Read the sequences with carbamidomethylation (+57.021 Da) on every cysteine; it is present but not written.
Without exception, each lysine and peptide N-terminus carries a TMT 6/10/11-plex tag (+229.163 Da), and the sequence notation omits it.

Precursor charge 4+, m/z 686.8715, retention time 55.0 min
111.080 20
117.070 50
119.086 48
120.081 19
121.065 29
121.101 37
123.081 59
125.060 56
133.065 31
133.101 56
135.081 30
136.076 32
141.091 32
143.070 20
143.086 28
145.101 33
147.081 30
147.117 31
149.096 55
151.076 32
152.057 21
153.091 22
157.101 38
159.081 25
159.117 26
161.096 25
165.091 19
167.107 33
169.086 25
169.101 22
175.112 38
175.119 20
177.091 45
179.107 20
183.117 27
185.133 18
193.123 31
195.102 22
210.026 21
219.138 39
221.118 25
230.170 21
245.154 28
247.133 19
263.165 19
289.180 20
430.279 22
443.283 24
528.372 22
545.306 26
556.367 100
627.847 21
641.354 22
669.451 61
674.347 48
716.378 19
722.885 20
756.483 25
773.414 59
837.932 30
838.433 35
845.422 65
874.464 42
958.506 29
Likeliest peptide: EVSGNELIQTYTYEGVEAKR
Chance of being right: 90%
Alternatives: -
Modified residues: only the fixed ones
Formula: C115[13C]8H196N28[15N]2O40
Calculated monoisotopic mass: 2743.4434 Da
Cleavages seen: 7 of 19
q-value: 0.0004
Protein's organism: Mus musculus
Residues the ladder does not order: E1-N5, I8-Q9, T12-K19
Fragment assignments: 136.076 imm(Y), 175.119 y1, 230.170 cleaved tag, 641.354 y9^2, 716.378 b5, 722.885 y10^2, 773.414 y11^2, 845.422 b6, 958.506 b7
Probably co-isolated: GVGIISEGNETVEDIAAR, 3+, precursor 687.04. Ions: 430.279 y4, 443.283 b3, 545.306 y5, 556.367 b4, 669.451 b5, 674.347 y6, 756.483 b6, 874.464 y8

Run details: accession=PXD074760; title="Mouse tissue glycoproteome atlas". Organism: Mus musculus. Sample conditions: strain: C57BL/6N; material: small intestine; extract: glycopeptide enriched (ZIC-HILIC); sex: 5 male and 5 female mice plus pooled reference in one TMT set. For digestion, trypsin was used. Run on Orbitrap Exploris 240, fragmented with HCD.